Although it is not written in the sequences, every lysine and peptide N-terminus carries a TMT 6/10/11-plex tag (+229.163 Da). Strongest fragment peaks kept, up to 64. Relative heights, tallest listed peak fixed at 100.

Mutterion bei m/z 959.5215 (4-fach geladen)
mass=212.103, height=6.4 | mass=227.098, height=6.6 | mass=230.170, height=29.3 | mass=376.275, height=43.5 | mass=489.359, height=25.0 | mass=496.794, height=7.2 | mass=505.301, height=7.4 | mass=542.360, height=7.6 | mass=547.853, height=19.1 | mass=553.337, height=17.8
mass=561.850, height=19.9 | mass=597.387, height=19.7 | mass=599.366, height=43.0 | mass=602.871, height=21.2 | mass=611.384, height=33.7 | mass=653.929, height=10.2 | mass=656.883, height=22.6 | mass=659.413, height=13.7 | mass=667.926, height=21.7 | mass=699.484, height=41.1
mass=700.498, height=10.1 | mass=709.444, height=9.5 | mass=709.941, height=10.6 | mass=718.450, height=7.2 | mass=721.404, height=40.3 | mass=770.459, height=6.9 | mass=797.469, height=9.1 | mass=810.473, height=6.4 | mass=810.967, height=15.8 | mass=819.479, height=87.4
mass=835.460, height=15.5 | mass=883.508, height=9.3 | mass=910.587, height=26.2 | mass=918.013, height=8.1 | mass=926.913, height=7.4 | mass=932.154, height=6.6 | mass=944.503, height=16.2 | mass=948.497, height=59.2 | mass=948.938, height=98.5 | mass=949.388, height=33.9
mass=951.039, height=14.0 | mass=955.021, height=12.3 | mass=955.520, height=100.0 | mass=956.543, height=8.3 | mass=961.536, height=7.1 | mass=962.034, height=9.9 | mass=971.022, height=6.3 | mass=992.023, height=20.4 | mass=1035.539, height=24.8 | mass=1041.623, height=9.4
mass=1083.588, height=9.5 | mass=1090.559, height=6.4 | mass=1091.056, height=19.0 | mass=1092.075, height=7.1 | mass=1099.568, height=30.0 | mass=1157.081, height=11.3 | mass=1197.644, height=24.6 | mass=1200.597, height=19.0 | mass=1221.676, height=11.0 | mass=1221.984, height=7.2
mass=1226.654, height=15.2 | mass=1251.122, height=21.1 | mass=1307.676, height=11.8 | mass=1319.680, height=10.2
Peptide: RRPTPATLVLTSDQSSPEIDEDRMPNPLLK
Assignment confidence: 99%
PTMs: only the fixed ones
Theoretical neutral mass: 3834.0715 Da
Intensity explained: 59%
Bond coverage: 16 of 29
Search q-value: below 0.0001
Organism: Equus caballus
Precursor neutral mass: 3834.057 Da
Residues the ladder does not order: R1-L8, S16-E18, I19-D20, P25-L28
Fragment matches: 819.479 b13++; 376.275 y1+; 599.366 y8++; 721.404 y10++; 611.384 b9++; 1099.568 y17++; 230.170 intact tag; 910.587 y6+; 489.359 y2+; 1035.539 y16++; 1197.644 b20++; 656.883 y9++; 667.926 b10++; 602.871 b9-NH3++; 1251.122 y20++; 992.023 y15++; 561.850 b8++; 1200.597 y19++; 1091.056 y17-NH3++; 553.337 b8-NH3++; 810.967 b13-NH3++; 835.460 y12++; 659.413 b10-NH3++; 955.021 prec-H2O++++; 1157.081 y18++; 709.941 b11-NH3++; 1319.680 b22++; 962.034 b16-NH3++; 1083.588 b18++; 709.444 b11-H2O++; 1041.623 y7+; 883.508 b14++; 918.013 b15-H2O++; 496.794 b7-NH3++; 718.450 b11++; 961.536 b16-H2O++; 932.154 b23+++; 1090.559 y17-H2O++; 212.103 PN internal; 810.473 b13-H2O++

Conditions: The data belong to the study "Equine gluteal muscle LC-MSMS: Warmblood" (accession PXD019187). Source species: Equus caballus. The protease here was trypsin. Acquired on Q Exactive HF.